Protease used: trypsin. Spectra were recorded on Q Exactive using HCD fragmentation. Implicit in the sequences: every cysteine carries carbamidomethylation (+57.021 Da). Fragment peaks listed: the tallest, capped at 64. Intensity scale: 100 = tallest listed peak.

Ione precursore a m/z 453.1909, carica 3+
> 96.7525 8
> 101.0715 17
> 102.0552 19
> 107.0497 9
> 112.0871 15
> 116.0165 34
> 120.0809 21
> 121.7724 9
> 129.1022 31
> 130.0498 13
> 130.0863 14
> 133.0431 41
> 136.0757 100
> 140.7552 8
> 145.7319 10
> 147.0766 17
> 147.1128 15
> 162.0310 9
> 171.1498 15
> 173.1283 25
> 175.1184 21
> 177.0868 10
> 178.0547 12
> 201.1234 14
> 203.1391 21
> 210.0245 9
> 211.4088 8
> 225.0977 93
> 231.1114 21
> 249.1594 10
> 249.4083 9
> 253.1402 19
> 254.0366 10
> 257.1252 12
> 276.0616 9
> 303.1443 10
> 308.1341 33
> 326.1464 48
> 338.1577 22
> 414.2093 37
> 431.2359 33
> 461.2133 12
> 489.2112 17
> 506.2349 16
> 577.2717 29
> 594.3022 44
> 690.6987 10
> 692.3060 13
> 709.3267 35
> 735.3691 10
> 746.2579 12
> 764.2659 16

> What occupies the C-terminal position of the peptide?
Q = glutamine.

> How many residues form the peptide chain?
A total of 10 residues.

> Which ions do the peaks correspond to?
147.0766 [y1], 431.2359 [y3], 594.3022 [y4], 709.3267 [y5], 225.0977 [b2], 326.1464 [b3], 489.2112 [b4], 764.2659 [b6], 130.0498 [y1-17], 257.1252 [y2-18], 414.2093 [y3-17], 577.2717 [y4-17], 692.3060 [y5-17], 308.1341 [b3-18], 746.2579 [b6-18], 461.2133 [a4], 101.0715 [immonium Q], 112.0871 [immonium R-17], 133.0431 [immonium C(cam)], 136.0757 [immonium Y]

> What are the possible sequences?
1. SHTYCDYRQQ, probability 0.99

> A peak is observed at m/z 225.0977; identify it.
m/z 225.0977 is assigned as b2, that is, the first 2 residues (SH), charge 1+.